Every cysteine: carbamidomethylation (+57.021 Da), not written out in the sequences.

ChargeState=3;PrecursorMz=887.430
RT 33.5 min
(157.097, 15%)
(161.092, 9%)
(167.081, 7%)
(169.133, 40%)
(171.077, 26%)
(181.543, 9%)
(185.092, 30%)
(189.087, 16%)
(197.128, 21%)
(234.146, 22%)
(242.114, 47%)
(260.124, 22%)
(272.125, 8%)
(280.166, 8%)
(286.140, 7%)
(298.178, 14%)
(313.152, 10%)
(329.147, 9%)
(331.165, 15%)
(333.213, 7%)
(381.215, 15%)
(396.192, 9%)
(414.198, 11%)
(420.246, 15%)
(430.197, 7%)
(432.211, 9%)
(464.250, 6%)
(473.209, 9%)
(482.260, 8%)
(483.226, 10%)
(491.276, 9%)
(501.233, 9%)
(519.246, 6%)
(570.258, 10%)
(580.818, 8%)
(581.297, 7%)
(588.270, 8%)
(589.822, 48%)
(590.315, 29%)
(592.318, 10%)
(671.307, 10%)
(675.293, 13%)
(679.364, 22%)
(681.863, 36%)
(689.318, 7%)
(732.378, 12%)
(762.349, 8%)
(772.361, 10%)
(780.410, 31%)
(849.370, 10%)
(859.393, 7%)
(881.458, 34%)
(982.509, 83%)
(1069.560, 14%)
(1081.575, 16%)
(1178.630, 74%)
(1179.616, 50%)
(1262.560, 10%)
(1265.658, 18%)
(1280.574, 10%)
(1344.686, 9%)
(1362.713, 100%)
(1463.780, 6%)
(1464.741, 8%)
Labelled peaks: 234.146 -> y2+ +SK, 333.213 -> y3+ +V, 420.246 -> y4+ +S, 491.276 -> y5+ +A, 679.364 -> y7+ +ST, 780.410 -> y8+ +T, 881.458 -> y9+ +T, 982.509 -> y10+ +T, 1081.575 -> y11+ +V, 1178.630 -> y12+ +P, 589.822 -> y12++, 1265.658 -> y13+ +S, 1362.713 -> y14+ +P, 681.863 -> y14++, 1463.780 -> y15+ +T, 732.378 -> y15++, 189.087 -> b2+ +TS, 260.124 -> b3+ +A, 331.165 -> b4+ +A, 432.211 -> b5+ +T, 519.246 -> b6+ +S, 580.818 -> y12-H2O++, 581.297 -> y12-NH3++, 171.077 -> b2-H2O+, 242.114 -> b3-H2O+, 313.152 -> b4-H2O+, 414.198 -> b5-H2O+, 501.233 -> b6-H2O+, 588.270 -> b7-H2O+, 689.318 -> b8-H2O+, 1280.574 -> b15-H2O+, 161.092 -> a2+, 157.097 -> int. PS-CO, 167.081 -> int. PS-H2O, 169.133 -> int. PV-CO, 185.092 -> int. PS, 197.128 -> int. PV, 280.166 -> int. PVT-H2O, 286.140 -> int. TPS, 298.178 -> int. PVT, 381.215 -> int. PSPV, 482.260 -> int. PSPVT
Shortlist:
  TSAATSSTTSGSGTTPSPVTTTSTASVSK	0.99
Molecular formula: C106H182N30O49
Monoisotopic mass: 2659.2672 Da
Backbone bonds with an ion: 18 of 28
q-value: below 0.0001
Protein match: Mucin-5AC (MUC5AC, P98088)
Residues: 3471-3499
Residues whose order the peaks leave open: T1-S2, S7-T14, S23-T24, S28-K29

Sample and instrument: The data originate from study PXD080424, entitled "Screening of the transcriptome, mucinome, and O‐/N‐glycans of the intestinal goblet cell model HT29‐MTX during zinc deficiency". Species of origin: Homo sapiens. Proteins were proteolysed with trypsin. For these measurements the instrument was Orbitrap Eclipse and fragmentation was done by HCD.